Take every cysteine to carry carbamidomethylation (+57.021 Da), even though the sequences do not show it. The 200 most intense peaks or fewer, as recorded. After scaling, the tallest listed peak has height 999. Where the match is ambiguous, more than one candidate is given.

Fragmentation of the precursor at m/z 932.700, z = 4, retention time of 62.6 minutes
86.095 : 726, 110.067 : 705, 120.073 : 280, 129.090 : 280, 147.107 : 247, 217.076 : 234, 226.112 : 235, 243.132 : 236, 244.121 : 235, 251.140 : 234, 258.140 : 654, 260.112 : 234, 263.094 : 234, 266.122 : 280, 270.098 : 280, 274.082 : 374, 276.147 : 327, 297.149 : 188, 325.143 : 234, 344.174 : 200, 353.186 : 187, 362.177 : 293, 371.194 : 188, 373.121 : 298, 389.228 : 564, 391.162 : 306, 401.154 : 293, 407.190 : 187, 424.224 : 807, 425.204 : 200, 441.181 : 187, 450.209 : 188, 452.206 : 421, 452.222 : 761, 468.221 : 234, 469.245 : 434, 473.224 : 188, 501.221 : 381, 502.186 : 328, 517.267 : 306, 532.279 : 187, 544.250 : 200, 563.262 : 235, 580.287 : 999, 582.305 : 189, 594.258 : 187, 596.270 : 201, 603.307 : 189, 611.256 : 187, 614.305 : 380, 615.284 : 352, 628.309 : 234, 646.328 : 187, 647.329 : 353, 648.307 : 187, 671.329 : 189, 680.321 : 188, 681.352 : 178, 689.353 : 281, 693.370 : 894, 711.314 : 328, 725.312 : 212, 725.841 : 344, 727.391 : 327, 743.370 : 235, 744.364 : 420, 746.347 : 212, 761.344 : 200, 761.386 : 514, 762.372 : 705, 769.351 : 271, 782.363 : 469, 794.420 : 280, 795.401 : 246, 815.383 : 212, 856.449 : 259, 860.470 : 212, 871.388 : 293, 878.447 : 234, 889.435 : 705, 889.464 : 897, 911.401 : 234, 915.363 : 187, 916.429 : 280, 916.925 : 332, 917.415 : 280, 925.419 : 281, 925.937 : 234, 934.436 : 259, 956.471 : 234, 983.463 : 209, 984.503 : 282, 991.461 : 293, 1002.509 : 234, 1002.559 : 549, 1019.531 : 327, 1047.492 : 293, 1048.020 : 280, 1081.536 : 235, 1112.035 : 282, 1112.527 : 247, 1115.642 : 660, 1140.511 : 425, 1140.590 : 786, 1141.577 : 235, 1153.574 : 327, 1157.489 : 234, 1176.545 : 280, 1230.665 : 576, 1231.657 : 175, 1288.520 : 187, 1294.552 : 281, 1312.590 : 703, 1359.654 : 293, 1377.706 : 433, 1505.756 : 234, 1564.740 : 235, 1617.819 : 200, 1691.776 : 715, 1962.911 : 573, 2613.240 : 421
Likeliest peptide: GVSAHQITTGEACHLEASMIEGAFDLLKDEGALEK
Certainty: 0.90
Mods: only the fixed ones; Monoisotopic mass: 3726.7869 Da; Matched intensity: 33%; Backbone bonds with an ion: 16 of 34; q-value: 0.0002; Protein match: Hydrogenase/urease maturation factor HypB (hypB, O25560); Position in protein: 94-128; Residues whose order the peaks leave open: G1-H5, T9-E11, A12-C13, H14-E16, A17-S18, M19-I20, K28-K35
Fragment assignments: y8 = 889.464, y9 = 1002.559, y10 = 1115.642, y11 = 1230.665, y12 = 1377.706, y12^2 = 689.353, y14 = 1505.756, b5 = 452.222, b6 = 580.287, b7 = 693.370, b8 = 794.420, b11 = 1081.536, b13 = 1312.590, b16 = 1691.776, b18^2 = 925.419, b20^2 = 1047.492, b21^2 = 1112.035, b22^2 = 1140.511, y2-H2O = 258.140, y7-H2O = 743.370, y15-NH3 = 1617.819, b6-NH3 = 563.262, b9-NH3 = 878.447, b18-H2O^2 = 916.429, b19-H2O = 1962.911, internal-IEGA = 371.194, internal-GAFD = 391.162, imm L/I = 86.095, b18-H2O^2 M+1 = 916.925

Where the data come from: The peptides result from digestion with trypsin.